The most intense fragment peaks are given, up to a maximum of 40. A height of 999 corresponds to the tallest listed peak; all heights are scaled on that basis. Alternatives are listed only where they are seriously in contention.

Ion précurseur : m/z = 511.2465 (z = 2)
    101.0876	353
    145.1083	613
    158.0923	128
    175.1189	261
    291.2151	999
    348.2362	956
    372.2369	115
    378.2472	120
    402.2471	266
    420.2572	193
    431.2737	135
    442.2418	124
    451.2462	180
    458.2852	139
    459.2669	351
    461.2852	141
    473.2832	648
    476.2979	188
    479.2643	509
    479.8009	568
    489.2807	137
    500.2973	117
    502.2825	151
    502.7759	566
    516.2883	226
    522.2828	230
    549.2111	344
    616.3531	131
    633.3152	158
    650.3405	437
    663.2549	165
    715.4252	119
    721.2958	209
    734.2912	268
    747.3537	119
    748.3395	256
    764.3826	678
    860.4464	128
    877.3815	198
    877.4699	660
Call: (itraq4)-EC(cam)DNALR
Conf.: confident, 99%
Theoretical neutral mass: 1020.4780 Da
Precursor error: +0.4 ppm
Intensity explained: 22%
Bond coverage: 5 of 6
Neutral mass: 1020.478 Da
Explained peaks: y1 (175.1189), y4 (473.2832), y6 (748.3395), b3 (549.2111), b4 (663.2549), b5 (734.2912), y1-NH3 (158.0923), intact tag (145.1083)

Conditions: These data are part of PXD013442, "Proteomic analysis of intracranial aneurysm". Sample organism: Homo sapiens. Experimental condition: material: brain vessel tissue; groups in itraq mix: control and three intracranial aneurysm subgroups (pooled). For digestion, trypsin was used. Instrument = LTQ Orbitrap; fragmentation = HCD.